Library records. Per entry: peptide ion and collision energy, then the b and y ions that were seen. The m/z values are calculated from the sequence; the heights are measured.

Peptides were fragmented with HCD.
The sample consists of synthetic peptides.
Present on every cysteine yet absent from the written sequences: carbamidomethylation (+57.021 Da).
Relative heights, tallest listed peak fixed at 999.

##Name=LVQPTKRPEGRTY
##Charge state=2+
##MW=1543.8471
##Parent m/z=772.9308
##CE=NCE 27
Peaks
496.251:999 <y4>;
631.870:782 <b11^2+>;
1049.610:738 <b9>;
602.825:416 <y10^2+>;
722.347:353 <y6>;
666.855:266 <y11^2+>;
823.515:257 <b7>;
341.218:247 <b3>;
682.394:224 <b12^2+>;
213.160:168 <b2>;
1204.643:104 <y10>;
716.389:72 <y12^2+>;
503.775:67 <y8^2+>;
878.448:56 <y7>;
525.309:43 <b9^2+>

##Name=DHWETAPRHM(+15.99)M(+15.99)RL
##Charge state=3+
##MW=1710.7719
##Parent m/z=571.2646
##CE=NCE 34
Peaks
253.093:999 <b2>;
730.350:340 <y11^2+>;
637.311:157 <y10^2+>;
439.172:144 <b3>;
572.789:90 <y9^2+>;
568.215:45 <b4>;
132.102:31 <y1>

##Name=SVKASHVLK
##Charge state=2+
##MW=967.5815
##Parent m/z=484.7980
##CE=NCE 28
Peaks
391.748:999 <y7^2+>;
782.488:676 <y7>;
654.393:674 <y6>;
147.113:595 <y1>;
260.197:245 <y2>;
709.399:225 <b7>;
583.356:218 <y5>;
187.108:200 <b2>;
355.203:192 <b7^2+>;
822.483:186 <b8>;
610.331:175 <b6>;
305.669:97 <b6^2+>;
441.282:91 <y8^2+>;
386.240:70 <b4>;
411.745:68 <b8^2+>;
359.265:58 <y3>;
496.324:51 <y4>;
315.203:30 <b3>

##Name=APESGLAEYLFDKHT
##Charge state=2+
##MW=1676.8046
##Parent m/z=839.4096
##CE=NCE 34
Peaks
257.124:999 <y2>;
169.097:630 <b2>;
385.219:358 <y3>;
298.140:314 <b3>;
1123.542:263 <y9>;
555.277:256 <b6>;
647.315:255 <y5>;
647.327:255 <y11^2+>;
500.246:226 <y4>;
1380.679:186 <y12>;
923.462:183 <y7>;
442.193:165 <b5>;
803.891:159 <y14^2+>;
760.399:147 <y6>;
1052.505:143 <y8>;
385.172:114 <b4>;
1293.647:114 <y11>;
1509.722:93 <y13>;
626.314:84 <b7>;
755.357:78 <b8>;
755.365:78 <y13^2+>;
690.843:66 <y12^2+>;
1236.626:49 <y10>;
918.420:45 <b9>;
1031.504:25 <b10>;
120.066:20 <y1>;
562.275:17 <y9^2+>;
618.817:12 <y10^2+>

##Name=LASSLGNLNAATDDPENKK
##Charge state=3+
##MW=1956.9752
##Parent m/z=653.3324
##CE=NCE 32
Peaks
615.346:999 <y5>;
185.128:706 <b2>;
743.860:645 <y14^2+>;
887.434:500 <y17^2+>;
946.448:388 <y8>;
1017.485:375 <y9>;
1202.565:309 <y11>;
1088.522:243 <y10>;
800.402:236 <y15^2+>;
730.373:218 <y6>;
922.953:182 <y18^2+>;
845.400:179 <y7>;
843.918:163 <y16^2+>;
658.328:119 <y12^2+>;
272.160:114 <b3>;
389.251:110 <y3>;
308.177:100 <y5^2+>;
715.350:99 <y13^2+>;
601.786:97 <y11^2+>;
147.113:79 <y1>;
1315.649:59 <y12>;
275.208:57 <y2>;
1486.713:53 <y14>;
359.193:51 <b4>;
473.727:47 <y8^2+>;
544.765:44 <y10^2+>;
643.341:41 <b7>;
509.246:34 <y9^2+>;
1429.692:25 <y13>;
472.277:22 <b5>;
423.204:20 <y7^2+>;
941.505:20 <b10>;
365.690:19 <y6^2+>;
518.293:19 <y4>;
756.425:19 <b8>;
906.442:14 <b18^2+>

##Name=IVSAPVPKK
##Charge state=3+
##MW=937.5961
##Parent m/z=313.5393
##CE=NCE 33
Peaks
372.261:999 <y3>;
275.208:164 <y2>;
568.382:135 <y5>;
284.694:113 <y5^2+>;
147.113:110 <y1>;
213.160:90 <b2>;
471.329:84 <y4>;
726.451:63 <y7>;
300.192:45 <b3>;
639.419:35 <y6>;
371.229:29 <b4>;
186.634:26 <y3^2+>;
320.213:11 <y6^2+>

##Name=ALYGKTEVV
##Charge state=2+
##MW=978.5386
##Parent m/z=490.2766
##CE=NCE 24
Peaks
795.425:999 <y7>;
185.128:371 <b2>;
862.467:340 <b8>;
118.086:262 <y1>;
632.361:239 <y6>;
763.398:194 <b7>;
398.216:169 <y7^2+>;
217.155:54 <y2>;
454.758:52 <y8^2+>;
348.192:46 <b3>;
382.203:30 <b7^2+>;
908.509:24 <y8>

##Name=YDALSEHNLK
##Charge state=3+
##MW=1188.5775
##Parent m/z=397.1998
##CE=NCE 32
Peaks
727.373:999 <y6>;
511.299:414 <y4>;
374.240:287 <y3>;
147.113:254 <y1>;
364.190:239 <y6^2+>;
420.732:230 <y7^2+>;
640.341:198 <y5>;
279.098:197 <b2>;
840.457:189 <y7>;
456.251:89 <y8^2+>;
260.197:64 <y2>;
513.764:62 <y9^2+>;
256.153:54 <y4^2+>;
350.135:51 <b3>;
320.674:18 <y5^2+>;
522.243:16 <b9^2+>